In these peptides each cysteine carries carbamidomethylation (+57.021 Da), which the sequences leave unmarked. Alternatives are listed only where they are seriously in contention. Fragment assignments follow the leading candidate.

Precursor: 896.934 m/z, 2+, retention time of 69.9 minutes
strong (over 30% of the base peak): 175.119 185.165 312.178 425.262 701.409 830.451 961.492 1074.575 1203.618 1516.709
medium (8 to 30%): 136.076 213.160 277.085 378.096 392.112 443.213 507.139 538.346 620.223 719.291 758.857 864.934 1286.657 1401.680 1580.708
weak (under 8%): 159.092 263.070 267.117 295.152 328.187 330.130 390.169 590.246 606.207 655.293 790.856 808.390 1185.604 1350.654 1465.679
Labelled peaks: 175.119 y1, 312.178 y2, 425.262 y3, 538.346 y4, 701.409 y5, 830.451 y6, 961.492 y7, 1074.575 y8, 1203.618 y9, 1350.654 y10, 1465.679 y11, 1580.708 y12, 790.856 y12++, 213.160 b2, 328.187 b3, 443.213 b4, 590.246 b5, 719.291 b6, 295.152 y2-NH3, 1185.604 y9-H2O, 1286.657 y10-CH4SO, 1401.680 y11-CH4SO, 1516.709 y12-CH4SO, 758.857 y12-CH4SO++, 655.293 b6-CH4SO, 185.165 a2, 864.934 precursor-CH4SO++, 263.070 internal DM(+15.99), 277.085 internal M(+15.99)E, 330.130 internal VDD, 378.096 internal DDM(+15.99), 390.169 internal M(+15.99)EL, 392.112 internal DM(+15.99)E, 507.139 internal DDM(+15.99)E, 136.076 imm Y
Best candidate: IVDDM(+15.99)ELMEYLIHR
Confidence in the match: 99%
Elemental formula: C78H125N19O25S2 | Calculated mass: 1791.8535 Da | Intensity explained: 95% | Backbone bonds with an ion: 12 of 13 | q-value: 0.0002 | Order not fixed by the main ion series: I1-V2

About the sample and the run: Enzyme used for proteolysis: trypsin. The instrument was Orbitrap Exploris 480, and the fragmentation method was HCD.